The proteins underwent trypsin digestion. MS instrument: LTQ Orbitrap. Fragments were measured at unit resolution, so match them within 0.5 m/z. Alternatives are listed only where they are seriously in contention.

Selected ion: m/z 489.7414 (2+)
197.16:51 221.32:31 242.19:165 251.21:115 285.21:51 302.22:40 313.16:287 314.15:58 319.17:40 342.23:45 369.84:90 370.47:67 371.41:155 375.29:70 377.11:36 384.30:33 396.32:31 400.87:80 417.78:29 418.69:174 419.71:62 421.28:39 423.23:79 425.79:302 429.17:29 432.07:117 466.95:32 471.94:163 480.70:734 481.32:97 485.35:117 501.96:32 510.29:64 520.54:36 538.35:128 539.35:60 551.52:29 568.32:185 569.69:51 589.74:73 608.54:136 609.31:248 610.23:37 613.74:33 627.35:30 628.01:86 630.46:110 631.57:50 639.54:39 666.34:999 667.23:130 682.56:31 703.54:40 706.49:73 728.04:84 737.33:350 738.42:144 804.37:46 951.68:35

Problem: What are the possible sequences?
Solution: GALAGAS(+79.97)PVR (99%)

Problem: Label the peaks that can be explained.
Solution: y6 (666.34), parent-18^2 (480.70), y7 (737.33), y8^2 (425.79), b4 (313.16), y5 (609.31), y6-98 (568.32), b3 (242.19), y3 (371.41), y7 isotope (738.42), y6 isotope (667.23), y4 (538.35), b6-18 (423.23), b9-98 (706.49), b7-98 (510.29), y4 isotope (539.35), a4 (285.21), b9 (804.37), a5 (342.23), y7-98 (639.54), y5 isotope (610.23)

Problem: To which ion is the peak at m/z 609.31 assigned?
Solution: The ion observed at m/z 609.31 is y5. It represents the last 5 residues (ASPVR), charge 1+.